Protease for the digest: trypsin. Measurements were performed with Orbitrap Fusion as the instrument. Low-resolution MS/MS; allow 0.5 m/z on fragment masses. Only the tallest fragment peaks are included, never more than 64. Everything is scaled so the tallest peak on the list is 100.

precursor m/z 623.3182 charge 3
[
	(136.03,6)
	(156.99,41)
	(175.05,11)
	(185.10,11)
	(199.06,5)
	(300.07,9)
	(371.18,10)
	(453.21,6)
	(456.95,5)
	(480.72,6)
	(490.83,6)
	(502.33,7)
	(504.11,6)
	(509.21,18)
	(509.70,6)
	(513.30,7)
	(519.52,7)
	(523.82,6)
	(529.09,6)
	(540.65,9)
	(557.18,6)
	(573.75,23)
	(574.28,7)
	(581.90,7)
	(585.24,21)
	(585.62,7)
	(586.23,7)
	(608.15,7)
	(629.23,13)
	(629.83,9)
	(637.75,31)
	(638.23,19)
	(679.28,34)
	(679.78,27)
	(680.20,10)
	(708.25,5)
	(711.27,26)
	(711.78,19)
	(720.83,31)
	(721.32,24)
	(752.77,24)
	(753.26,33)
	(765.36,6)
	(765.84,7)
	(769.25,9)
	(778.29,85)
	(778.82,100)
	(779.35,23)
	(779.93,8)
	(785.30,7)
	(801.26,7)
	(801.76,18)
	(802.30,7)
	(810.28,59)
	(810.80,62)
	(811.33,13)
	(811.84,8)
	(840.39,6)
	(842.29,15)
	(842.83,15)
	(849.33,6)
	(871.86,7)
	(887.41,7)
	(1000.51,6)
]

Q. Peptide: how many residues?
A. The peptide has 15 residues.

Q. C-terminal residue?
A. R = arginine.

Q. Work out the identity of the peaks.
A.
immonium Y: 136.03
a2 or y1-H2O: 156.99
y1: 175.05
b2: 185.10
b3: 300.07
y6 2+: 371.18
y8 2+: 509.21
y9 2+: 573.75
y5: 585.24
y10 2+: 637.75
y11 2+: 711.27
y13 2+: 842.29

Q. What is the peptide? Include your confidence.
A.
1) ALDM[+15.9949]M[+15.9949]QELYRPLVTR: 99%

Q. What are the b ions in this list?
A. b2 and b3.

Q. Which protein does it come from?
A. UDP-glucose 6-dehydrogenase (Tery_2477, Q111Y8), residues 206 to 220.

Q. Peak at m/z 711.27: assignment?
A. The ion y11 2+ accounts for m/z 711.27: the last 11 residues (MQELYRPLVTR), charge 2+.